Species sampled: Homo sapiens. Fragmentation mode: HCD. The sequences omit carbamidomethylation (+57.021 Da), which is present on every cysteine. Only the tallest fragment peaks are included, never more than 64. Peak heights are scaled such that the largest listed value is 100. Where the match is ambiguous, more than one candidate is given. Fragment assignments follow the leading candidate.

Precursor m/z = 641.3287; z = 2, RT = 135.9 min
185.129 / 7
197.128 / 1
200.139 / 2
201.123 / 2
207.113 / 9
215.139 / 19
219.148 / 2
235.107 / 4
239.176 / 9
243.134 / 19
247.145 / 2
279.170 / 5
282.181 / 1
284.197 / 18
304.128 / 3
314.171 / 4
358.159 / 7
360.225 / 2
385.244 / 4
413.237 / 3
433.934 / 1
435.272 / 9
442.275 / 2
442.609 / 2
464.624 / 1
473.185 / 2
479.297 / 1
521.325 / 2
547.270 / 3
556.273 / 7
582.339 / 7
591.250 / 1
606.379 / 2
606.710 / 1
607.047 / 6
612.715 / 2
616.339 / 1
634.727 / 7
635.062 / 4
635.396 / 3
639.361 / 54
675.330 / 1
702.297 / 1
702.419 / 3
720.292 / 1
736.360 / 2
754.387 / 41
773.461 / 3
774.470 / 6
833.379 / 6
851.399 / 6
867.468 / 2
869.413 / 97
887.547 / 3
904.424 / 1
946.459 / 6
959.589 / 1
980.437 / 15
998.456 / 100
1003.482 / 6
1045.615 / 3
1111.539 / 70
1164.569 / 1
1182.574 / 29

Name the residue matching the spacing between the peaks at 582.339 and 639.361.
Measured gap 57.022 versus residue mass 57.021: a match to glycine (G).

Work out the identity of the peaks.
* 185.129 = AL internal
* 215.139 = LE-CO internal
* 243.134 = LE internal
* 279.170 = y2
* 284.197 = b3
* 314.171 = ALE internal
* 358.159 = LED internal
* 385.244 = a4
* 413.237 = b4
* 435.272 = y3
* 473.185 = LEDD internal
* 547.270 = y9-H2O 2+
* 556.273 = y9 2+
* 582.339 = y4
* 639.361 = y5
* 754.387 = y6
* 851.399 = y7-H2O
* 869.413 = y7
* 980.437 = y8-H2O
* 998.456 = y8
* 1003.482 = b9
* 1111.539 = y9
* 1164.569 = y10-H2O
* 1182.574 = y10

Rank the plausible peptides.
* VALEDDGFRLF [secure, 99%]

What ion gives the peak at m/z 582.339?
The peak at m/z 582.339 is the ion y4, which here means the last 4 residues (FRLF), charge 1+.

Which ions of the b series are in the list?
b3, b4 and b9.